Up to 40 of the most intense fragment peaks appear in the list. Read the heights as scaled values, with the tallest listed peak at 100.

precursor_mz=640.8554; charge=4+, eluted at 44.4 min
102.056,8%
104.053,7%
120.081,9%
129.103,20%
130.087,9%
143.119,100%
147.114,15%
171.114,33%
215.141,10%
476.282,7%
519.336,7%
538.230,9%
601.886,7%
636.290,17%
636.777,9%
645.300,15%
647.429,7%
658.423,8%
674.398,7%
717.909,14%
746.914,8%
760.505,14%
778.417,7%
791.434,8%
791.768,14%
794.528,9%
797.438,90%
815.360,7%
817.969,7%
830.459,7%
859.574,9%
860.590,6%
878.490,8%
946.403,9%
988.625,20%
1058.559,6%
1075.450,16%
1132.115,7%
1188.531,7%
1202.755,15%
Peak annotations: 147.11: y1 +K, 519.34: y4 +MLK, 647.43: y5 +K, 760.51: y6 +L, 859.57: y7 +V, 988.63: y8 +E, 1202.76: y10 +TI, 601.89: y10^2, 658.42: y11^2 +L, 778.42: y20^3, 797.44: y21^3 +G, 830.46: y22^3 +V, 171.11: b2 +AV, 129.10: y1-18, 130.09: y1-17, 143.12: a2, 215.14: internal LT, 102.06: imm E, 104.05: imm M
What it could be:
1. AVGGEDRQTAMELTIEVLKMLKK | 99%
Modifications: none | Elemental formula: C110H194N30O35S2 | Monoisotopic mass: 2559.3764 Da | Precursor error: +6.3 ppm | Measured neutral mass: 2559.392 Da | Order not shown by the fragments: G4-E12, T14-I15, M20-K22

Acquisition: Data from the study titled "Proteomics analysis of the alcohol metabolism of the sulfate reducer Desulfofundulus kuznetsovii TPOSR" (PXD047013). The sample was taken from Desulfofundulus sp. TPOSR. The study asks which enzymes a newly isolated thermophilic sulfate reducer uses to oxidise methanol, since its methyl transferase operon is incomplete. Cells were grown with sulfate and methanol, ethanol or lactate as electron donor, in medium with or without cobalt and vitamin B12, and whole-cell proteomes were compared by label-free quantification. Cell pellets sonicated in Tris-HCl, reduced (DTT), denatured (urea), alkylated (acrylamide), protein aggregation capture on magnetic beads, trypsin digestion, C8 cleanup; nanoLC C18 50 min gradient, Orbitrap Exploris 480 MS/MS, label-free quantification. Experimental condition: strain: TPOSR (DSM 110707); genome: GCF_011393055.1; material: cells; treatment: lactate (20 mM) as electron donor; time: mid-exponential phase. Protease used: trypsin. The mass spectrometer used was Orbitrap Exploris 480, with HCD as the fragmentation method.